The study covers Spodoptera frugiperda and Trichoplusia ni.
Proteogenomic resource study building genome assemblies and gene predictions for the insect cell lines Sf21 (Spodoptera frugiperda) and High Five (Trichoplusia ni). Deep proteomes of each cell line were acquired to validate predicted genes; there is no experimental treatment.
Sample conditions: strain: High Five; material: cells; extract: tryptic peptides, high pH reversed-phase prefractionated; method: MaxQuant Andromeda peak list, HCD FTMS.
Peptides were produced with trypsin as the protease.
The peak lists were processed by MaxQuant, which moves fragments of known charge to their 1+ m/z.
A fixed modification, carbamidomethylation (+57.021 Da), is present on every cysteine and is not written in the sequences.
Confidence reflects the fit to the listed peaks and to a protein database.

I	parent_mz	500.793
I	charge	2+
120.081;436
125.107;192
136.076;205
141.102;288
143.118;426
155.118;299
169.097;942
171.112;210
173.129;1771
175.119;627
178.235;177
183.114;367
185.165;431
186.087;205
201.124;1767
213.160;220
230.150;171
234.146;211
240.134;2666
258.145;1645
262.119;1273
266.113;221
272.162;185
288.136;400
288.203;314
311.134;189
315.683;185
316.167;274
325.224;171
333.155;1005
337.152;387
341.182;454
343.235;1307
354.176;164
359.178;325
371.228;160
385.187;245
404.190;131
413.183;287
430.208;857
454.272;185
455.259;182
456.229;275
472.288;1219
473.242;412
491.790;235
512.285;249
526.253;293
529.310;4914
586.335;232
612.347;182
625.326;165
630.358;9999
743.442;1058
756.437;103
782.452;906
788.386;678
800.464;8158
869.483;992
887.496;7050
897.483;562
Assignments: 175.12 (y1 +R), 472.29 (y4 +PTV), 529.31 (y5 +G), 630.36 (y6 +T), 315.68 (y6²⁺), 743.44 (y7 +L), 800.46 (y8 +G), 887.50 (y9 +S), 201.12 (b2 +LS), 258.15 (b3 +G), 371.23 (b4 +L), 455.26 (y4-NH3), 512.29 (y5-NH3), 612.35 (y6-H2O), 782.45 (y8-H2O), 869.48 (y9-H2O), 183.11 (b2-H2O), 240.13 (b3-H2O), 173.13 (a2), 230.15 (a3), 343.24 (a4), 491.79 (prec-H2O²⁺), 143.12 (internal-GL-CO), 171.11 (internal-GL), 272.16 (internal-GLT)
Best candidate: LSGLTGPTVR, probability 0.99
Formula: C43H77N13O14; Matched intensity: 78%; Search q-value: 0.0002; Residues the ladder does not order: P7-V9